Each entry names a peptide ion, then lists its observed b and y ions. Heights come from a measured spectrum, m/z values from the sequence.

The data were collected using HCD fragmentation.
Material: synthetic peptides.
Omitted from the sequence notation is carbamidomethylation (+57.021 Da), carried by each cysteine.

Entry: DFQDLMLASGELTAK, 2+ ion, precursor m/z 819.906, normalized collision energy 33
147.113 15 y1
218.150 21 y2
263.103 38 b2
319.198 36 y3
391.161 32 b3
432.282 22 y4
506.188 59 b4
561.324 7 y5
618.346 37 y6
619.272 21 b5
705.378 66 y7
750.313 8 b6
776.415 100 y8
889.499 87 y9
934.434 4 b8
1020.539 82 y10
1133.623 22 y11
1248.650 31 y12
1376.709 5 y13

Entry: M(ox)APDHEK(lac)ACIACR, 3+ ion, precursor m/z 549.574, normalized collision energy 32
175.119 100 y1
203.597 1 y3^2
219.080 13 b2
284.613 1 b5^2
431.159 1 b4
449.192 1 b7^2
568.218 1 b5
666.295 14 y10^2
679.301 1 y5
697.261 1 b6
950.455 6 y7
968.414 2 b8
1331.583 1 y10

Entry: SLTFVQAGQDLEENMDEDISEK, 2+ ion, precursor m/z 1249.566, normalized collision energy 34
147.113 36 y1
201.123 61 b2
302.171 68 b3
363.187 100 y3
449.239 17 b4
476.271 52 y4
548.308 21 b5
591.298 45 y5
720.341 40 y6
835.368 40 y7
966.408 31 y8
1080.451 41 y9
1209.494 29 y10
1338.537 30 y11
1451.621 22 y12
1566.648 20 y13
1751.728 44 y15
1822.765 23 y16

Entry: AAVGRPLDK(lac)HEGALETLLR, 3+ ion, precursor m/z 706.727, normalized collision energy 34
143.081 10 b2
175.119 100 y1
242.150 8 b3
288.203 13 y2
455.272 7 b5
502.335 7 y4
559.309 8 b10^2
569.814 8 y10^2
623.831 9 b11^2
631.377 6 y5
652.341 13 b12^2
669.872 14 y11^2
687.860 8 b13^2
744.461 8 y6
780.436 42 b8
815.499 10 y7
872.520 39 y8
980.552 23 b9
1001.563 34 y9

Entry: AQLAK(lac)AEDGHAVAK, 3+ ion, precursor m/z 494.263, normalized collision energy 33
147.113 21 y1
159.113 2 y3^2
200.103 93 b2
218.150 26 y2
263.161 2 y5^2
291.672 7 y6^2
313.187 17 b3
317.218 10 y3
349.185 5 y7^2
384.224 2 b4
388.255 18 y4
413.706 3 y8^2
449.225 13 y9^2
525.314 6 y5
549.283 37 y10^2
582.336 23 y6
584.340 1 b5
584.801 22 y11^2
641.344 9 y12^2
697.363 31 y7
826.405 43 y8
897.442 100 y9
899.447 7 b8
1097.559 16 y10
1168.596 6 y11

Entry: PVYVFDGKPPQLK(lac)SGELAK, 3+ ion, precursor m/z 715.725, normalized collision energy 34
147.113 16 y1
197.128 66 b2
218.150 11 y2
331.234 5 y3
360.192 44 b3
459.260 7 b4
459.269 7 y8^2
517.298 5 y5
571.824 6 y10^2
604.330 8 y6
620.351 46 y11^2
712.909 6 y13^2
721.356 2 b6
770.422 3 y14^2
771.422 2 b13^2
804.446 9 y7
843.957 10 y15^2
893.491 3 y16^2
917.530 6 y8
975.023 8 y17^2
1024.557 3 y18^2
1045.589 4 y9
1142.642 20 y10
1239.694 100 y11
1424.811 2 y13
1539.838 2 y14

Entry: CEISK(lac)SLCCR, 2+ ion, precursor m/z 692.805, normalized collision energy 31
175.119 100 y1
445.718 37 b7^2
448.210 4 y6^2
495.180 2 y3
548.268 13 y8^2
690.313 4 b5
895.412 40 y6
982.444 2 y7

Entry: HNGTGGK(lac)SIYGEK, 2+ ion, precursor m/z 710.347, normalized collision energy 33
147.113 37 y1
252.109 100 b2
333.177 28 y3
496.240 63 y4
609.324 26 y5
811.369 31 b8
1168.584 88 y11
1282.627 53 y12